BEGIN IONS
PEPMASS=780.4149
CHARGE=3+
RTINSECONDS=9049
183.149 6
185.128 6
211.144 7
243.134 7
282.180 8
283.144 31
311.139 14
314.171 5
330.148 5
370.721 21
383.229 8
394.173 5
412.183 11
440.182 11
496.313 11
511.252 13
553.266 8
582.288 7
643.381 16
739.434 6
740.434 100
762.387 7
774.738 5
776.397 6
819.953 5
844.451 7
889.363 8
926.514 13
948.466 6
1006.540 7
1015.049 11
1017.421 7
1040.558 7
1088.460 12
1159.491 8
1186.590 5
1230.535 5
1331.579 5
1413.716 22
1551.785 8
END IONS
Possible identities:
  YFELVK(+8.01)PGEDLNWPFLTPR(+10.01) (confidence 0.99)
PTMs: a heavy SILAC label on K6 and a heavy SILAC label on R19
Calculated monoisotopic mass: 2338.2117 Da
Intensity explained: 75%
Order not shown by the fragments: Y1-F2, P7-D10
Peak identities: [(740.434, "y6"), (283.144, "a2"), (1413.716, "b12"), (370.721, "y6++"), (643.381, "y5"), (311.139, "b2"), (926.514, "y7"), (496.313, "y4"), (412.183, "a3"), (440.182, "b3"), (1015.049, "y17++"), (1551.785, "y13"), (553.266, "b4"), (383.229, "y3"), (282.180, "y2"), (844.451, "y14++"), (1040.558, "y8"), (243.134, "internal EL"), (1006.540, "y17-NH3++"), (776.397, "y13++"), (185.128, "y1"), (1186.590, "b10"), (774.738, "prec-NH3+++")]

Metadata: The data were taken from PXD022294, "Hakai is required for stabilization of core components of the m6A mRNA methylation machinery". The sample originates from Drosophila melanogaster. The sample: strain: S2R+; material: cells; silac mix: Hakai knockdown (heavy) vs lacZ control knockdown (light), forward. The peptides result from digestion with trypsin. The instrument in this experiment was Q Exactive Plus; ions were fragmented by HCD.